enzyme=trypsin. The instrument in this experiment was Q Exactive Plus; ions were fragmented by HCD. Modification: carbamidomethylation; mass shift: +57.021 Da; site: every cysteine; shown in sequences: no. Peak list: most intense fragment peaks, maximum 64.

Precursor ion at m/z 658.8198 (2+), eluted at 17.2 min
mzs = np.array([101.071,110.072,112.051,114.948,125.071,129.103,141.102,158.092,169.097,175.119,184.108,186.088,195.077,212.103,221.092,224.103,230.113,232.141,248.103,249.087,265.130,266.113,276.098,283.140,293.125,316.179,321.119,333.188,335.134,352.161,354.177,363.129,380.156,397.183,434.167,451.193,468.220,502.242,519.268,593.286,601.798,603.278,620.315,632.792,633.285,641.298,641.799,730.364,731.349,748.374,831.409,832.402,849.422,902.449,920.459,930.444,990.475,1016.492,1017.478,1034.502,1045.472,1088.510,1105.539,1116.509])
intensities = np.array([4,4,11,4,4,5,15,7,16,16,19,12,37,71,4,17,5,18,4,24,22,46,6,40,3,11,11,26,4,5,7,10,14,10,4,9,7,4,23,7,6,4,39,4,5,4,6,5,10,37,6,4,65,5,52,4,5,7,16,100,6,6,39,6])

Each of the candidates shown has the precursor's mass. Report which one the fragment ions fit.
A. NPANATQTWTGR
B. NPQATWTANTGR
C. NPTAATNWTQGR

Best fit: A
Matching b and y ions: 15 for A, 6 for B and 5 for C.

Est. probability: 0.99
Assignments: 101.07 immonium Q | 141.10 internal PA-CO | 158.09 y1-NH3+ | 169.10 internal PA | 175.12 y1+ | 184.11 a2+ | 186.09 internal AN | 195.08 b2-NH3+ | 212.10 b2+ | 230.11 internal TQ | 232.14 y2+ | 265.13 b3-H2O+ | 266.11 b3-NH3+ | 283.14 b3+ | 333.19 y3+ | 354.18 internal PANA | 380.16 b4-NH3+ | 397.18 b4+ | 451.19 b5-NH3+ | 468.22 b5+ | 502.24 y4-NH3+ | 519.27 y4+ | 593.29 y11-NH3++ | 601.80 y11++ | 620.32 y5+ | 730.36 y6-H2O+ | 731.35 y6-NH3+ | 748.37 y6+ | 831.41 y7-H2O+ | 832.40 y7-NH3+ | 849.42 y7+ | 902.45 y8-H2O+ | 920.46 y8+ | 1016.49 y9-H2O+ | 1017.48 y9-NH3+ | 1034.50 y9+ | 1088.51 y10-NH3+ | 1105.54 y10+